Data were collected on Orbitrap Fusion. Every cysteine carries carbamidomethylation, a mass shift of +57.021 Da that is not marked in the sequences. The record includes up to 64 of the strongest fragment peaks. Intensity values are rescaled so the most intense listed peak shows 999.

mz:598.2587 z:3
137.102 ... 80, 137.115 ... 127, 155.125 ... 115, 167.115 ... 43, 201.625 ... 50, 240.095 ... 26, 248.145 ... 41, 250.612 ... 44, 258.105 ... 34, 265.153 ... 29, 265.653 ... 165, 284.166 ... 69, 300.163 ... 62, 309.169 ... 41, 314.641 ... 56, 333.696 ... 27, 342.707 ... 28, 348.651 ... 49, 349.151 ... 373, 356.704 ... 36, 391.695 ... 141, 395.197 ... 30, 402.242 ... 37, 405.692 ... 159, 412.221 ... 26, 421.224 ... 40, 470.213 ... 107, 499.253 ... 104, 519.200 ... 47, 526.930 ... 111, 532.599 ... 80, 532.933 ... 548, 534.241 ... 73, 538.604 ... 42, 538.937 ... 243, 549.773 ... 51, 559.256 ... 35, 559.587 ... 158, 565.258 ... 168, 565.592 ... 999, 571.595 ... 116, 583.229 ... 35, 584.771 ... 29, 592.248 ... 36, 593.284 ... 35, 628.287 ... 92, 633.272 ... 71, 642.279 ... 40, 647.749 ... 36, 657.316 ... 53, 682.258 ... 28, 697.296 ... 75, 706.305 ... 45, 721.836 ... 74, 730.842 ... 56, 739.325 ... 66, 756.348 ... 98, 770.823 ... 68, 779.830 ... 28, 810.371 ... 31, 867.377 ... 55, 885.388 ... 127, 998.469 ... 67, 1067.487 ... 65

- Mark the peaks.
  y(1) = 155.125; y(2) = 284.166; y(3) = 412.221; y(4) = 499.253; y(6) = 756.348; y(7) = 885.388; y(8) = 998.469; b(2)(2+) = 167.115; b(3)(2+) = 250.612; b(4)(2+) = 314.641; b(7)(2+) = 519.200; b(8)(2+) = 583.229; b(9)(2+) = 647.749; y(1)-H2O = 137.115; y(3)-NH3 = 395.197; y(6)-NH3 = 739.325; y(7)-H2O = 867.377; b(3)-H3PO4 = 402.242; b(3)-H3PO4(2+) = 201.625; b(4)-H3PO4(2+) = 265.653; b(5)-H3PO4 = 697.296; b(5)-H3PO4(2+) = 349.151; b(6)-H3PO4 = 810.371; b(6)-H3PO4(2+) = 405.692; b(7)-H3PO4(2+) = 470.213; b(8)-H3PO4(2+) = 534.241; b(10)-H3PO4(2+) = 642.279; b(10)-H2O(2+) = 682.258; b(11)-H3PO4(2+) = 706.305; b(12)-H3PO4(2+) = 770.823; parent-H3PO4(3+) = 565.592; parent-H2O(3+) = 592.248; EQ-H2O internal = 240.095; EQ internal = 258.105

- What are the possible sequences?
  R[Label:13C(6)15N(4)]R[Label:13C(6)15N(4)]S[Phospho]QS[Phospho]IEQESQEK[Label:13C(6)15N(2)] (high)